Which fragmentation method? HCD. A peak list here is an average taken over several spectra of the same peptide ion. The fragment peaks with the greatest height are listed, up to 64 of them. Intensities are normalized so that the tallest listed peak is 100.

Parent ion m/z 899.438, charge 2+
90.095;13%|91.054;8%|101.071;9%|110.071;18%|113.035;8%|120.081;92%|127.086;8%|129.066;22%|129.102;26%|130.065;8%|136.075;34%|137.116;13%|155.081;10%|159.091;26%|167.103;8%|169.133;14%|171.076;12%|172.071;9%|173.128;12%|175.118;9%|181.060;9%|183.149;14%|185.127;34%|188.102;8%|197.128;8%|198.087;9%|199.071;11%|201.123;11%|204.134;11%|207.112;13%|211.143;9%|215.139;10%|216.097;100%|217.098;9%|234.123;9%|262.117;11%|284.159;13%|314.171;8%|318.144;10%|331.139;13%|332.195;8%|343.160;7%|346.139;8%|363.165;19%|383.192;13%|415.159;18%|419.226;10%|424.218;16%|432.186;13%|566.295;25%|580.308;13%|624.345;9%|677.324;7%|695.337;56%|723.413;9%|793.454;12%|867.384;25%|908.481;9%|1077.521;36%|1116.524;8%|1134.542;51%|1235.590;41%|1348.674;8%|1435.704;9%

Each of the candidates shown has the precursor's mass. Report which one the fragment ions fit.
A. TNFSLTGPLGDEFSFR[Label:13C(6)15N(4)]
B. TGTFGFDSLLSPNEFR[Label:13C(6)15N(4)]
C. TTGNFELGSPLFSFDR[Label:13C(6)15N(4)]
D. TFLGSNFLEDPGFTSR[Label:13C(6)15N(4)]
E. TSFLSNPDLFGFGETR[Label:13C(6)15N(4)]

Candidate A.

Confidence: almost certain
Labelled peaks:
| m/z | ion |
|---|---|
| 216.097 | b_2 |
| 120.081 | imm. F |
| 695.337 | y_5 |
| 1134.542 | y_10 |
| 1235.590 | y_11 |
| 1077.521 | y_9 |
| 185.127 | y_1 |
| 867.384 | y_7 |
| 566.295 | y_4 |
| 363.165 | b_3 |
| 183.149 | int. PL-CO |
| 432.186 | b_4-H2O |
| 383.192 | int. PLGD |
| 173.128 | int. SL-CO |
| 199.071 | b_2-NH3 |
| 201.123 | int. SL |
| 262.117 | int. NF |
| 155.081 | int. GP |
| 215.139 | int. LT |
| 419.226 | y_3 |
| 234.123 | int. NF-CO |
| 1435.704 | y_13 |
| 211.143 | int. PL |
| 217.098 | b_2 iso1 |
| 198.087 | b_2-H2O |
| 1348.674 | y_12 |
| 188.102 | a_2 |
| 197.128 | int. LT-H2O |
| 1116.524 | y_10-H2O |
| 127.086 | int. GP-CO |
| 332.195 | y_2 |
| 346.139 | b_3-NH3 |
| 677.324 | y_5-H2O |